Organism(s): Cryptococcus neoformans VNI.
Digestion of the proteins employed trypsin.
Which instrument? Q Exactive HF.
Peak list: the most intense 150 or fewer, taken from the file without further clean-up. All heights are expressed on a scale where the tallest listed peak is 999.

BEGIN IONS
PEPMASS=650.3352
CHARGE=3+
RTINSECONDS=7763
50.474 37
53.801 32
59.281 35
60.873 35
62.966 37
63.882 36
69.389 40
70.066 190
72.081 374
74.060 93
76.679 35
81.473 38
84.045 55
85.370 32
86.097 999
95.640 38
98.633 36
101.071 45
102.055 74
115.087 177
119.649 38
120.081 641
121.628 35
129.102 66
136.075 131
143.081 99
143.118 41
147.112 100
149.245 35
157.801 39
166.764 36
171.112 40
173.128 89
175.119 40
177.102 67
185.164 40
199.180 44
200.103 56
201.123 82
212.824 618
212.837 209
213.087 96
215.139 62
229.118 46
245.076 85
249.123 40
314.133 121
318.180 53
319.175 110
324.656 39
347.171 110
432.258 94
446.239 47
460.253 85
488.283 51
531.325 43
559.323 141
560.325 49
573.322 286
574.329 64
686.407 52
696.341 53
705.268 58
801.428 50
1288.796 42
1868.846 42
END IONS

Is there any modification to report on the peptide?
None to report.

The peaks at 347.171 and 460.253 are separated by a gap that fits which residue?
Gap of 113.082 observed, consistent with residue mass 113.084 for leucine or isoleucine (L/I).

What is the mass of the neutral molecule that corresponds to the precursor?
1947.984 Da, i.e. (m/z − 1.00728) × 3.

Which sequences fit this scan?
AAGFIVPDTFEDLPDTLK
Match probability: 99%

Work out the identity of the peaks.
70.066 -> P immonium, 72.081 -> V immonium, 74.060 -> y1(2+), 84.045 -> E-18 immonium, 86.097 -> L/I immonium, 102.055 -> E immonium, 115.087 -> a2, 120.081 -> F immonium, 129.102 -> y1-18, 143.081 -> b2, 147.112 -> y1, 200.103 -> b3, 201.123 -> int DL-28, 213.087 -> int PD, 215.139 -> int TL, 229.118 -> int DL, 245.076 -> int ED, 249.123 -> int TF, 314.133 -> int PDT, 318.180 -> int GFI, 319.175 -> a4, 347.171 -> b4, 432.258 -> a5, 460.253 -> b5, 531.325 -> a6, 559.323 -> b6, 560.325 -> b6 iso1, 573.322 -> y5, 574.329 -> y5 iso1, 686.407 -> y6, 705.268 -> int PDTFED, 801.428 -> y7

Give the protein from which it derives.
ATP-citrate synthase (CNAG_04640, J9W0K1), residues 823 to 840.

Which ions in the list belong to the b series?
b2, b3, b4, b5 and b6.

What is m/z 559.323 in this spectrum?
Identity of m/z 559.323: b6 - the first 6 residues (AAGFIV), charge 1+.

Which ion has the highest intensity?
The annotation at m/z 86.097 is L/I immonium, which stands for the immonium ion of leucine or isoleucine.